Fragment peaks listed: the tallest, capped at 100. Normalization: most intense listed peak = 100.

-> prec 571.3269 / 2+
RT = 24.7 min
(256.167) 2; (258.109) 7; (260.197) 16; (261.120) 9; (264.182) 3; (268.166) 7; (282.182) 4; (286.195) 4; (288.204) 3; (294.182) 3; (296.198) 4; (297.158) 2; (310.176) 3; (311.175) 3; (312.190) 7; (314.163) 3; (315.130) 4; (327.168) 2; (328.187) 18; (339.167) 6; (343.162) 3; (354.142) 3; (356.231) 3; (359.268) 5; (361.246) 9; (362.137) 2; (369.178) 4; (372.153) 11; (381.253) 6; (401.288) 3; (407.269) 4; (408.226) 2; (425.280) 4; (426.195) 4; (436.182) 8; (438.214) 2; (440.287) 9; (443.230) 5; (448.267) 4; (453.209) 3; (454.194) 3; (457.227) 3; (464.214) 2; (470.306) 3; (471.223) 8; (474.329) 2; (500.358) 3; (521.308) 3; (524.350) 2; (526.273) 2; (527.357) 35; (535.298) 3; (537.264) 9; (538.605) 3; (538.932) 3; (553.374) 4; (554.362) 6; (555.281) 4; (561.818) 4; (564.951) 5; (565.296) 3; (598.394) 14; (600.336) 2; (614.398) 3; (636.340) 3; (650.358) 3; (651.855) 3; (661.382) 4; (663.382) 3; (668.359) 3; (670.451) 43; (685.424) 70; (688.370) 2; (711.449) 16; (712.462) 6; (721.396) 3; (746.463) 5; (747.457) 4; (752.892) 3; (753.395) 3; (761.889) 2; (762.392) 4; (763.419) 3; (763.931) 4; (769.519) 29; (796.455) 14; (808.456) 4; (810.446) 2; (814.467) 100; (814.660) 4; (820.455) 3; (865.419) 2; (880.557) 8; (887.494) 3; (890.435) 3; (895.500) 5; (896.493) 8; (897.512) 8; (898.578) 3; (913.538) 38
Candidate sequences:
* DLVESAPAVLK | confident, 99%
Modifications: none; Molecular formula: C51H88N12O17; Explained intensity: 45%; Measured neutral mass: 1140.639 Da; Order taken from the database: D1-L2, P7-A8, L10-K11
Labelled peaks:
y2	260.197
y5^2+	264.182
internal PAV	268.166
b3-H2O	310.176
internal SAPA	327.168
b3	328.187
y3	359.268
internal PAVL	381.253
y9-H2O^2+	448.267
b4	457.227
y5	527.357
y6	598.394
y7	685.424
y8-H2O	796.455
y8	814.467
y9	913.538

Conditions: Digested with trypsin. MS instrument: Orbitrap Exploris 480 | fragmentation: HCD.